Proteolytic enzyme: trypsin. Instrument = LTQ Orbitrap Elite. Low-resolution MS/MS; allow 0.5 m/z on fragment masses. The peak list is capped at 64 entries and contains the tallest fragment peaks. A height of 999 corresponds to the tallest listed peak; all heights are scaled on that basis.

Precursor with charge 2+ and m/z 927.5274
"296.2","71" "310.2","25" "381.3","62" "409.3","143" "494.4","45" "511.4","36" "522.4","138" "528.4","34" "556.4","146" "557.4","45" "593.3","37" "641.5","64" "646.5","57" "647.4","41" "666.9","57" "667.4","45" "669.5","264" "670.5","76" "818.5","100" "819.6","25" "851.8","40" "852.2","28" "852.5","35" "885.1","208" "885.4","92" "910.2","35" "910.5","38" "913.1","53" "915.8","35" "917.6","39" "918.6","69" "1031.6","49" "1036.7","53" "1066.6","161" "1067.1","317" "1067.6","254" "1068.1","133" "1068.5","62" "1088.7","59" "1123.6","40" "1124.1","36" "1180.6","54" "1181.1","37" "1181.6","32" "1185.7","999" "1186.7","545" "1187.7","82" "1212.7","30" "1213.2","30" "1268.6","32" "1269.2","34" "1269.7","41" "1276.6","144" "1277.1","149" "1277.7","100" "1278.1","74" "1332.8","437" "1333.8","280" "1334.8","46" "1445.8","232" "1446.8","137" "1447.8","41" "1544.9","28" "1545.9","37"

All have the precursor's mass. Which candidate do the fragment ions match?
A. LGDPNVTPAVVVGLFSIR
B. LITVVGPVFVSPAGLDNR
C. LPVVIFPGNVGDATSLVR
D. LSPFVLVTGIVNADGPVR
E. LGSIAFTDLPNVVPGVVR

LPVVIFPGNVGDATSLVR, candidate C. Matched b and y ions stand at 2 for A, 0 for B, 16 for C, 0 for D and 1 for E.

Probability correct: 99%
Assigned peaks: 646.5 is y6+ | 818.5 is y8+ +GD | 917.6 is y9+ +V | 1031.6 is y10+ +N | 1088.7 is y11+ +G | 1185.7 is y12+ +P | 593.3 is y12++ | 1332.8 is y13+ +F | 666.9 is y13++ | 1445.8 is y14+ +I | 1544.9 is y15+ +V | 310.2 is b3+ +LPV | 409.3 is b4+ +V | 522.4 is b5+ +I | 669.5 is b6+ +F | 1036.7 is b10+ | 381.3 is a4+ | 494.4 is a5+ | 641.5 is a6+ | 918.6 is prec-H2O++ | 670.5 is b6+ 13C | 819.6 is y8+ 13C | 1186.7 is y12+ 13C | 1333.8 is y13+ 13C | 1446.8 is y14+ 13C